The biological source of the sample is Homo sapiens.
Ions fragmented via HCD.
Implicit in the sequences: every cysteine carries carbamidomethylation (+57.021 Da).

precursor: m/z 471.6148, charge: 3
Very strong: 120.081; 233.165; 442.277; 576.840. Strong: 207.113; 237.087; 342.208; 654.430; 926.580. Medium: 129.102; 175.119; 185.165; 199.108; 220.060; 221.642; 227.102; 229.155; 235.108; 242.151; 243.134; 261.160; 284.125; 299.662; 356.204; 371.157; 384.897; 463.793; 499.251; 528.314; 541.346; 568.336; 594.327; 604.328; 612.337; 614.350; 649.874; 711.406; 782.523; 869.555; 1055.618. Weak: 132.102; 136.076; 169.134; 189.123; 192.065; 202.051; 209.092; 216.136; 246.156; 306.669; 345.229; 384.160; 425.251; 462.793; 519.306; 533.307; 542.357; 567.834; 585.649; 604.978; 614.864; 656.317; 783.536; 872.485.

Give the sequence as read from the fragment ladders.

Charge 3+ and m/z 471.6148 put the neutral mass of the precursor at 1411.823 Da.

The y ladder begins at 19.018 (water plus a proton) and is read from the C-terminus:
y1 175.119: +156.101 = R
y2 246.156: +71.037 = A
y3 345.229: +99.073 = V
y4 442.277: +97.048 = P
y5 541.346: +99.069 = V
y6 654.430: +113.084 = L/I
y7 782.523: +128.093 = K
y8 869.555: +87.032 = S
y9 926.580: +57.025 = G
y10 1055.618: +129.038 = E
The last y ion falls 357.21 short of MH+, which corresponds to an unassigned stretch

The b series is read from the N-terminus and starts from a proton (1.007):
b2 261.160: +260.153 = maybe F + L/I; order not shown
b(n) 872.485: +611.325 = an unassigned stretch

Between the cleavages of b 261.160 and y 1055.618, by the precursor mass: 97.06 = P

The steps fix <gap 260.153>PEGSKLVPVAR, where a mass stands for residues that they leave open. L is written for L/I.

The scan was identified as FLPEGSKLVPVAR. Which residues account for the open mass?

Gap 260.153 -> FL (260.152)
Whole peptide: calculated 1411.819 Da, measured 1411.823.

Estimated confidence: secure, 99%
Marked peaks: 120.081: imm. F; 442.277: y4; 576.840: y11++; 233.165: a2; 654.430: y6; 926.580: y9; 528.314: y10++; 541.346: y5; 199.108: PE-CO internal; 499.251: PEGSK internal; 227.102: PE internal; 221.642: y4++; 612.337: PEGSKL internal; 1055.618: y10; 463.793: y9++; 384.897: y11+++; 371.157: PEGS internal; 175.119: y1; 782.523: y7; 261.160: b2; 869.555: y8; 284.125: PEG internal; 519.306: y10-H2O++; 209.092: PE-H2O internal; 246.156: y2; 345.229: y3; 216.136: SK internal; 425.251: y4-NH3; 567.834: y11-H2O++; 872.485: b8